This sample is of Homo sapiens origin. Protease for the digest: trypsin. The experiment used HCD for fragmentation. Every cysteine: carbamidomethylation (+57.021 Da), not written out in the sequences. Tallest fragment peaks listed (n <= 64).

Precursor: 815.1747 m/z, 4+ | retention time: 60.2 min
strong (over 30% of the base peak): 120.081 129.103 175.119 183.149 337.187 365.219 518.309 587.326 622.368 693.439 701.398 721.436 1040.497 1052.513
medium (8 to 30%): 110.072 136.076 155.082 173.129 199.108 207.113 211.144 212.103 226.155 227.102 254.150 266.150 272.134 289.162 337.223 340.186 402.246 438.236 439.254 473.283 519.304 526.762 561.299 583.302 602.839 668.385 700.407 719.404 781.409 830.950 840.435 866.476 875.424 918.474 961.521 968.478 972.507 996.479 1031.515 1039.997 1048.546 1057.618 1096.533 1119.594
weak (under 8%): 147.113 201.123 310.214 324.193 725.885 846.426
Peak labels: y1+ +R 175.119, y2+ +N 289.162, y3+ +I 402.246, y4+ +A 473.283, y5+ +N 587.326, y6+ +L 700.407, y8+ +FN 961.521, y9+ +S 1048.546, y10+ +A 1119.594, b6+ 622.368, b7+ +V 721.436, y2-NH3+ 272.134, b11-H2O+ 1057.618, b12-H2O++ 602.839, a7+ 693.439, int. VPG 254.150, int. PPA 266.150, int. VPPA 365.219, imm. F 120.081
First choice: RTVPPAVPGVTFLSGGQSEEEASFNLNAINR
Match probability: 0.90
Modified residues: none
Precursor error: +6.8 ppm
Protein: Fructose-bisphosphate aldolase C (ALDOC, P09972)
Position in protein: 259-289
Observed mass: 3256.670 Da